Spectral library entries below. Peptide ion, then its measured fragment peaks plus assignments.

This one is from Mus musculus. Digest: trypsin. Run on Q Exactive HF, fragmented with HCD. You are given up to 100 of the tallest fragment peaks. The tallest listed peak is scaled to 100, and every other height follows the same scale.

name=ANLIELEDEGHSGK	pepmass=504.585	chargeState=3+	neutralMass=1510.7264
#mz  I(rel)  annotation
102.0553  20.40  imm(E)
104.0532  31.52
110.0716  41.33  imm(H)
112.0760  7.81
120.0810  36.28
129.0661  22.55
129.1024  53.32  y1-H2O+
130.0864  73.49  y1-NH3+
136.0758  92.24
141.0660  16.94
147.1129  57.91  y1+
155.0815  20.79
157.0970  31.96
169.0605  17.37  b2-NH3+
169.1333  14.83
171.1497  11.70
175.0719  7.61
175.1071  35.11
183.1129  14.76
185.0919  26.54
186.0873  48.51  b2+
189.0876  7.70
197.1285  82.23
199.1804  25.42
200.1398  9.31
201.1228  21.08
203.0668  17.72
203.1030  20.73
204.1345  15.11  y2+
205.1005  9.61
215.1391  34.33
217.0818  7.32
225.1233  10.13
227.1741  10.83
230.1507  7.43
233.0959  11.76
235.1197  11.03
237.1331  7.73
239.1157  16.30
243.1342  22.14
246.1813  9.77
248.1605  45.00
250.1227  18.54
254.1498  16.77
256.1290  10.28
267.1163  31.88
268.1649  7.86
284.1240  25.39
291.1667  9.08  y3+
299.1728  13.10  b3+
301.2983  7.15
301.3419  13.55
302.1338  11.93
316.1322  8.17
367.2336  23.49
381.2123  7.28
383.7041  14.29
386.1831  7.73
402.1776  9.13
459.7437  7.75
464.2349  10.18
485.2452  11.46  y5+
486.2795  37.77
487.2620  50.83
494.1904  16.78
499.2664  9.32
499.7610  9.18
508.2719  100.00
512.2307  10.82
535.2720  9.89
540.2933  7.22
541.7421  18.20  y10-H2O++
562.3114  7.54
572.3208  15.27
589.8043  14.53
590.3145  10.78
604.6662  13.61
607.2762  49.95
614.2856  12.28  y6+
629.3432  8.78
637.0198  11.52
638.2754  14.69
677.3394  11.15
691.3823  11.88
698.8407  23.21
706.3442  54.64
729.3140  18.16  y7+
739.3315  11.39
748.3758  31.67
805.4132  10.25
857.9671  10.11
858.3320  13.51
861.4549  7.75
869.4185  8.87
886.4025  14.60
887.4171  10.07
918.4823  20.81
971.4396  14.29  y9+
1015.5351  37.26
1100.4747  10.74  y10+
Probability: 90%